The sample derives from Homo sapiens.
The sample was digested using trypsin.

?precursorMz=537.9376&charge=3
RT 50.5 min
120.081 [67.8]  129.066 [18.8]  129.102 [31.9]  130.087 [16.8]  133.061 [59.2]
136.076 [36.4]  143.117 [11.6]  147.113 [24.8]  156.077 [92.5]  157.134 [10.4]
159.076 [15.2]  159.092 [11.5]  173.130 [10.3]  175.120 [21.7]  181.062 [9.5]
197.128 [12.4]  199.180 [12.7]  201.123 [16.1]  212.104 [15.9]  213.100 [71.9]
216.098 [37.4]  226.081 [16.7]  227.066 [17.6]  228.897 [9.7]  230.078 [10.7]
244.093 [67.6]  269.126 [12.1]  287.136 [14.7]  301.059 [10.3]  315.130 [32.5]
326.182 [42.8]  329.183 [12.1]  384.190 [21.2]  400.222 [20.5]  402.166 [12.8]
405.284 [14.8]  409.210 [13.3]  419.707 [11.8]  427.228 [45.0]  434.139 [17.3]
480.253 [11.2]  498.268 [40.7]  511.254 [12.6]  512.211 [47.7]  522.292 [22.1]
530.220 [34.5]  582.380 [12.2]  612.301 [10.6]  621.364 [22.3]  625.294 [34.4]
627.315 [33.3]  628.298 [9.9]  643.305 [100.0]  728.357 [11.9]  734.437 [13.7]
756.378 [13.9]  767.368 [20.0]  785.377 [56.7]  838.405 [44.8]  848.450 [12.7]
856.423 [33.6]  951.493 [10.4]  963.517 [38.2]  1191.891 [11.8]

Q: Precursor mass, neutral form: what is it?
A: Mass (neutral) 1610.791 Da, computed as (m/z − 1.00728) × 3.

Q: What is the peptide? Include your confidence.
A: DQASQLLAGTEATLGH
Confidence in the match: secure, 99%

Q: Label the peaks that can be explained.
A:
ion	m/z
int AG	129.066
y1+	156.077
int AS	159.076
y2+	213.100
a2+	216.098
b2-H2O+	226.081
b2-NH3+	227.066
b2+	244.093
a3+	287.136
b3+	315.130
y3+	326.182
int SQL	329.183
y8-H2O++	384.190
int ASQL	400.222
b4+	402.166
y9-H2O++	419.707
y4+	427.228
y5-H2O+	480.253
y5+	498.268
b5-H2O+	512.211
b5+	530.220
b6-H2O+	625.294
y6+	627.315
b6+	643.305
y7+	728.357
y8-H2O+	767.368
y8+	785.377
y9-H2O+	838.405
y9+	856.423
y10-H2O+	951.493

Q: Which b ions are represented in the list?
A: b2, b3, b4, b5 and b6.